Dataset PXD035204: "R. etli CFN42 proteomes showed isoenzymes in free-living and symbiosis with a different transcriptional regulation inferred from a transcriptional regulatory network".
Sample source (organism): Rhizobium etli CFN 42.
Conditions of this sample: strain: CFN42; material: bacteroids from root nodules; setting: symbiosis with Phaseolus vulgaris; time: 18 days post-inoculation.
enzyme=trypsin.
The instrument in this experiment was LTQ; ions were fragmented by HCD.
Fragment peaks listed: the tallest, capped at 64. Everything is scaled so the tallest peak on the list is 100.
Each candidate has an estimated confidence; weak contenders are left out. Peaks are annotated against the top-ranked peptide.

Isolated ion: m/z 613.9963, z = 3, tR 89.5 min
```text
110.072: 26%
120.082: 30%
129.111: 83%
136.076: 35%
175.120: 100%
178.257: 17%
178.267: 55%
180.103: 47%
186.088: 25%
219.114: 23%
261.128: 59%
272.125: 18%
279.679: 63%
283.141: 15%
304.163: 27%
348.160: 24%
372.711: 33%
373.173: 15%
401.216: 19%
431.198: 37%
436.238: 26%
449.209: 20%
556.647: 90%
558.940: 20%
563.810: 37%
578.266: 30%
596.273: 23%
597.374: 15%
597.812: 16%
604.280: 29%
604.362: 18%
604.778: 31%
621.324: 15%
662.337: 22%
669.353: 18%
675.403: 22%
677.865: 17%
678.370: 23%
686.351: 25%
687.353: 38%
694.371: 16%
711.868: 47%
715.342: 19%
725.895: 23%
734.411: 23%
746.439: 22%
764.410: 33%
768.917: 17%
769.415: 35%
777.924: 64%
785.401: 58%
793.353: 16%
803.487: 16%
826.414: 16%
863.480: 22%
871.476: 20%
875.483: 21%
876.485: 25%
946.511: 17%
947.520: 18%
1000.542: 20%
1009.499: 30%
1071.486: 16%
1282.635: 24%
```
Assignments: {"175.120": "y1", "279.679": "y4²⁺", "372.711": "y6²⁺", "373.173": "b4", "556.647": "y14³⁺", "563.810": "y9²⁺", "621.324": "y10²⁺", "669.353": "y11-NH3²⁺", "677.865": "y11²⁺", "678.370": "y11²⁺ 13C", "725.895": "y12-NH3²⁺", "734.411": "y12²⁺", "768.917": "y13-H2O²⁺", "769.415": "y13-NH3²⁺", "777.924": "y13²⁺", "1282.635": "b12"}
Candidate: GDISLLDRPEADLNRR
Chance of being right: 0.99
Modified residues: none | Chemical formula: C76H130N26O27 | Intensity explained: 31% | Cleavages seen: 9 of 15 | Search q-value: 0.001 | Taxon: Rhizobium etli | Precursor neutral mass: 1838.967 Da